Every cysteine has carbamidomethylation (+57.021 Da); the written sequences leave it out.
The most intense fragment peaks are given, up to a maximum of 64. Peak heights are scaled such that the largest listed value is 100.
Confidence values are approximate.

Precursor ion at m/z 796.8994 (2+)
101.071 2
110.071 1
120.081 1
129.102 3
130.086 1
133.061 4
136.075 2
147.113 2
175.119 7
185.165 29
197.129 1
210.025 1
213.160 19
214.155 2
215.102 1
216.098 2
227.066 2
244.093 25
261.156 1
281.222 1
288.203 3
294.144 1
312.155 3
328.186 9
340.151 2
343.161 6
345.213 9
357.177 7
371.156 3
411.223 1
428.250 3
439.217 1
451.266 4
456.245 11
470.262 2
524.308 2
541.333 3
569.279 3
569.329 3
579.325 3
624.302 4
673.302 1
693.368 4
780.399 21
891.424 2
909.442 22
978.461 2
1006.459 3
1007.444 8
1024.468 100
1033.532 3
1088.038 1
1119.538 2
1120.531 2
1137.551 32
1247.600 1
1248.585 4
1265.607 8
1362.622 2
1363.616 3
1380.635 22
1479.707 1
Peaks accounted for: y1 at 175.119, y2 at 288.203, y3 at 451.266, y4 at 579.325, y5 at 693.368, y6 at 780.399, y7 at 909.442, y8 at 1024.468, y9 at 1137.551, y9++ at 569.279, y10 at 1265.607, y11 at 1380.635, y12 at 1479.707, b2 at 213.160, b3 at 328.186, b4 at 456.245, b5 at 569.329, y7-H2O at 891.424, y8-H2O at 1006.459, y8-NH3 at 1007.444, y9-H2O at 1119.538, y9-NH3 at 1120.531, y10-H2O at 1247.600, y10-NH3 at 1248.585, y10-H2O++ at 624.302, y11-H2O at 1362.622, y11-NH3 at 1363.616, b4-NH3 at 439.217, a2 at 185.165, a4 at 428.250, a5 at 541.333, int(VD) at 215.102, int(DQ-CO) at 216.098, int(DQ) at 244.093, int(VDQ) at 343.161, int(DQI) at 357.177, imm(Q) at 101.071, imm(Y) at 136.075
Matches: {"LVDQIN(+0.98)ESNQYIR": 0.99}
PTMs: deamidation on N6; Molecular formula: C68H109N19O25; Monoisotopic mass: 1591.7842 Da; Precursor mass error: +0.0 ppm; Intensity explained: 88%; Cleavages seen: 12 of 12; Neutral mass: 1591.784 Da; Residues the ladder does not order: none

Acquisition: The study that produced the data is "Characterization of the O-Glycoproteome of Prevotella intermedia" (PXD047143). The analysed material came from Prevotella intermedia ATCC 25611 = DSM 20706. Protein digestion was performed with trypsin. The mass spectrometer used for acquisition was Orbitrap Fusion Lumos.